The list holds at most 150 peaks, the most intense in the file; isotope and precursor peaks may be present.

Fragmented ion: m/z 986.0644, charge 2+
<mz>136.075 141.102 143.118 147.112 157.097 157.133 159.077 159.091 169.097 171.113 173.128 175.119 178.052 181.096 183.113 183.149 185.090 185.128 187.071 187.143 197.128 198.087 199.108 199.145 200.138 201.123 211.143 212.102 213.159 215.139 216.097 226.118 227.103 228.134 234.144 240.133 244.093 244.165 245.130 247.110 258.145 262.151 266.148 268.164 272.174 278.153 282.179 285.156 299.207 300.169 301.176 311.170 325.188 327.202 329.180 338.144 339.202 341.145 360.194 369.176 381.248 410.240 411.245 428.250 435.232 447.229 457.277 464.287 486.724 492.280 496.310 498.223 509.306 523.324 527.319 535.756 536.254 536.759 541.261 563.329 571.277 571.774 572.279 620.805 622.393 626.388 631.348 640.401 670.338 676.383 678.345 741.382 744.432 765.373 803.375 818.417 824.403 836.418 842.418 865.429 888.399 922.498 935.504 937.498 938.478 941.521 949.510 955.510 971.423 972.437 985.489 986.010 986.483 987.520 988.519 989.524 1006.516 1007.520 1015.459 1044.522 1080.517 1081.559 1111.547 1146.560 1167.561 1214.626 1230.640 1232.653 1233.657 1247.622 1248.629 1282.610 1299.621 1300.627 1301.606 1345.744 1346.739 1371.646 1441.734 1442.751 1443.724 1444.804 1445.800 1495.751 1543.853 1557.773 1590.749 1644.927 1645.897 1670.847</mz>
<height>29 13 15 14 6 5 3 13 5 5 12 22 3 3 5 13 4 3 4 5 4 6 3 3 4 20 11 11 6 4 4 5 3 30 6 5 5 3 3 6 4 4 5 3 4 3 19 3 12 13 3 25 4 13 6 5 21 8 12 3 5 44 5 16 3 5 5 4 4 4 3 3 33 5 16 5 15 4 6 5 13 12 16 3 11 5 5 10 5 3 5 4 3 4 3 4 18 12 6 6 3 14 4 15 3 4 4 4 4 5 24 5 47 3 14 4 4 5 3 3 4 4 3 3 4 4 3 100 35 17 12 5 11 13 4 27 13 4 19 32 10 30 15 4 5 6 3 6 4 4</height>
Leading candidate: VGAVTVVLPSVLASDATIMK
Reliability: 99%
Modified residues: none; Intensity explained: 34%; Cleavages seen: 15 of 19; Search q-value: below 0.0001; From protein: Cytosol aminopeptidase domain-containing protein (PTTT1_LOCUS52134, A0A8J9XCY1); Location: 48-67; Organism: Phaeodactylum tricornutum; Observed mass: 1970.114 Da; Order not shown by the fragments: V1-G2, P9-V11, T17-I18
Fragment ions:
147.112 y1
278.153 y2
492.280 y4
563.329 y5
678.345 y6
765.373 y7
836.418 y8
949.510 y9
1232.653 y12
1345.744 y13
1444.804 y14
1543.853 y15
1644.927 y16
157.097 b2
228.134 b3
327.202 b4
428.250 b5
527.319 b6
626.388 b7
818.417 y8-H2O
1214.626 y12-H2O
410.240 b5-H2O
509.306 b6-H2O
200.138 a3
299.207 a4
329.180 GAVT internal
411.245 b5-H2O iso1
1233.657 y12 iso1
1346.739 y13 iso1
1445.800 y14 iso1
Probable second peptide in the scan: IWLDPNEINEIALANSR/2 at m/z 984.51, with y1 175.119, y2 262.151, b2 300.169, y4 447.229, y6 631.348, y7 744.432, y9 987.520

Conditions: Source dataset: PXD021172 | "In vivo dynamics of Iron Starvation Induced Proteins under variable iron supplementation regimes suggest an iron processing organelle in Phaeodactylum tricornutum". This sample is of Phaeodactylum tricornutum origin. The study follows the in vivo localisation of fluorescently tagged iron starvation induced proteins in the diatom Phaeodactylum tricornutum under different iron sources and iron status. A global proteomic analysis compared iron-deficient cells with iron-deficient cells exposed to the siderophore-analogue gallium-desferrichrome (Ga(III)-DFCH) to identify cellular responses to siderophores. Sample details: material: cells. Digestion enzyme: trypsin. For these measurements the instrument was Q Exactive Plus.